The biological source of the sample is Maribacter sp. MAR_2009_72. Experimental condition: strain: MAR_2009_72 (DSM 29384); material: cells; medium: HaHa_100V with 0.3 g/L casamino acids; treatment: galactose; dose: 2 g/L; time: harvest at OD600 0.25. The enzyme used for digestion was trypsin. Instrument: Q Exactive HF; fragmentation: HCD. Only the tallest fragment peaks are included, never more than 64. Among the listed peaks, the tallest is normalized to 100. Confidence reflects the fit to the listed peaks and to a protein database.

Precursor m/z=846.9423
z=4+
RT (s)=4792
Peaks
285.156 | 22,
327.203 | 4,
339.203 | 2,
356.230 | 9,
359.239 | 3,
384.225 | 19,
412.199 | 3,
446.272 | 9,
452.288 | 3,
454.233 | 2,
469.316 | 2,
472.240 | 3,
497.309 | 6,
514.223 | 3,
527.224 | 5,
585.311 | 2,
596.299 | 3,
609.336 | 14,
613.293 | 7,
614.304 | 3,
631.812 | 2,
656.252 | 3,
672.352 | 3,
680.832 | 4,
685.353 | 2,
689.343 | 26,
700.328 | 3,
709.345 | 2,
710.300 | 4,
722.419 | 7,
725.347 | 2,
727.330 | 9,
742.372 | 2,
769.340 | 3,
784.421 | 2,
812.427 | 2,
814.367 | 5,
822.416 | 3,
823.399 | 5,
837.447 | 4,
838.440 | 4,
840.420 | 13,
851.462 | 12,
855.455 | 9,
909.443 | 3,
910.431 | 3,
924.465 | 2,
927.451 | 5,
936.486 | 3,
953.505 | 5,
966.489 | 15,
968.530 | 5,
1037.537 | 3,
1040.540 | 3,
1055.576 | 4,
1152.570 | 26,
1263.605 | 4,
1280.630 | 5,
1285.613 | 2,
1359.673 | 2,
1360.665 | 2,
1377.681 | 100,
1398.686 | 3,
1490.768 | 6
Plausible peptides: {"GINVITEGALSPSGTGNVNIIPQWDELYSAIR": "near certain"}
Calculated mass: 3383.7361 Da | Cleavages seen: 16 of 31 | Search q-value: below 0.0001 | Order not fixed by the main ion series: G1-N3, T6-G8, L10-S11, P12-I20, A30-R32
Peak labels:
359.239: y_3 +AIR
446.272: y_4 +S
609.336: y_5 +Y
722.419: y_6 +L
851.462: y_7 +E
966.489: y_8 +D
1152.570: y_9 +W
1280.630: y_10 +Q
1377.681: y_11 +P
689.343: y_11^2+
1490.768: y_12 +I
285.156: b_3 +GIN
384.225: b_4 +V
497.309: b_5 +I
784.421: b_8 +TEG
855.455: b_9 +A
1055.576: b_11 +LS
1263.605: y_10-17
631.812: y_10-18^2+
1359.673: y_11-18
1360.665: y_11-17
680.832: y_11-17^2+
837.447: b_9-18
356.230: a_4
469.316: a_5
327.203: internal-INV
339.203: internal-IPQ
412.199: internal-PQW
452.288: internal-IIPQ
514.223: internal-PSGTGN
527.224: internal-PQWD